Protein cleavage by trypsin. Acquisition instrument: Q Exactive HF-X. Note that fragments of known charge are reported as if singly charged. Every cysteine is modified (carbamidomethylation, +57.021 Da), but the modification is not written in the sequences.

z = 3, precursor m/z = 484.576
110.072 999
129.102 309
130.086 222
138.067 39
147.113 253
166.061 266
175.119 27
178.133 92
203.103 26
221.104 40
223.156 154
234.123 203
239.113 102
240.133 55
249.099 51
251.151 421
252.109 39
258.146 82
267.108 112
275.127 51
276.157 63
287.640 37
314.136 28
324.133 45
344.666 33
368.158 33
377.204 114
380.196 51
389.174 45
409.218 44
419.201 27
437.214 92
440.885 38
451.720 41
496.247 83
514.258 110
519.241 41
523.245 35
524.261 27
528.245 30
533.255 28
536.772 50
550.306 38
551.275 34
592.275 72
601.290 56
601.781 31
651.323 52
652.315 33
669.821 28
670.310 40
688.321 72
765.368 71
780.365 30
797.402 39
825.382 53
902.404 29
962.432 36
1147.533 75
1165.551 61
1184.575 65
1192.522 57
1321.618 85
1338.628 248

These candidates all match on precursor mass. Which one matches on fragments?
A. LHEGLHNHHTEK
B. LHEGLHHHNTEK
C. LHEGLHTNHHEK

The answer is A.

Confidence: 99%
Identified fragments: 110.072 = imm H | 129.102 = y1-H2O | 130.086 = y1-NH3 | 147.113 = y1 | 221.104 = internal HT-H2O | 223.156 = a2 | 239.113 = internal HT | 249.099 = internal HE-H2O | 251.151 = b2 | 252.109 = internal HN | 258.146 = y2-H2O | 267.108 = internal HE | 275.127 = internal HH | 276.157 = y2 | 324.133 = internal HEG | 368.158 = internal HTE | 377.204 = y3 | 380.196 = b3 | 409.218 = a4 | 419.201 = b4-H2O | 437.214 = b4 | 451.720 = y7²⁺ | 496.247 = y4-H2O | 514.258 = y4 | 528.245 = y9-NH3²⁺ | 536.772 = y9²⁺ | 550.306 = b5 | 592.275 = y10-H2O²⁺ | 601.290 = y10²⁺ | 651.323 = y5 | 669.821 = y11²⁺ | 765.368 = y6 | 1321.618 = y11-NH3 | 1338.628 = y11